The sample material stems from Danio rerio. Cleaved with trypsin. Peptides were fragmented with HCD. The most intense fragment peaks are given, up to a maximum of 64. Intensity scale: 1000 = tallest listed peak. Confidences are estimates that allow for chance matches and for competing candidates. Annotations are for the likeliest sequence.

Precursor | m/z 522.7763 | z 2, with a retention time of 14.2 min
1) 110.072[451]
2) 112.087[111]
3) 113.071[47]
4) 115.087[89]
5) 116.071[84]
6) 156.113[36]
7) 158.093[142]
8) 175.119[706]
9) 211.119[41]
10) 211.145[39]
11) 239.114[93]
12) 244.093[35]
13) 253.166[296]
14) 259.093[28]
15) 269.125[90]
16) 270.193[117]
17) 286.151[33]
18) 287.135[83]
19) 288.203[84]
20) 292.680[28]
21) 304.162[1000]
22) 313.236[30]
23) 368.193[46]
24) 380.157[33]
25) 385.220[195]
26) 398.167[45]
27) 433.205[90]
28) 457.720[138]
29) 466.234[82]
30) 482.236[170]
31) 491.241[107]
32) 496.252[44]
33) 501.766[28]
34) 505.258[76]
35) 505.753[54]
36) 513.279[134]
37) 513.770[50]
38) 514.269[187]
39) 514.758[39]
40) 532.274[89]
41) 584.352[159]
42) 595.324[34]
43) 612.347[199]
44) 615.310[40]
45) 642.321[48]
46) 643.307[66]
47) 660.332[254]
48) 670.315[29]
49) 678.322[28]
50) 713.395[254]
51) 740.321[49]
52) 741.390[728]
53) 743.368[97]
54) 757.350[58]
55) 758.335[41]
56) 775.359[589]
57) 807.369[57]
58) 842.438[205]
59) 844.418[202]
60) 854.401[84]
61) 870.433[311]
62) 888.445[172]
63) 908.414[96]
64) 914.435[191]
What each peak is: y1 +R at 175.119, y2 +E at 304.162, y3 +E at 433.205, y4 +V at 532.274, y5 +Q at 660.332, y6 +D at 775.359, y7^2 +R at 466.234, b2 +LR at 270.193, b3 +D at 385.220, b4 +Q at 513.279, b5 +V at 612.347, b6 +E at 741.390, b7 +E at 870.433, y1-NH3 at 158.093, y2-H2O at 286.151, y2-NH3 at 287.135, y5-H2O at 642.321, y5-NH3 at 643.307, y6-H2O at 757.350, y6-NH3 at 758.335, y7-NH3 at 914.435, y7-NH3^2 at 457.720, b2-NH3 at 253.166, b3-NH3 at 368.193, b4-NH3 at 496.252, b5-NH3 at 595.324, a5 at 584.352, a6 at 713.395, a7 at 842.438, parent-H2O^2 at 513.770, int. DQ at 244.093, int. EE at 259.093, imm(R-NH3) at 112.087
Assignment: LRDQVEER [confident, 99%]
Calculated mass: 1043.5360 Da
Error: +2.0 ppm
Bonds covered: 7 of 7
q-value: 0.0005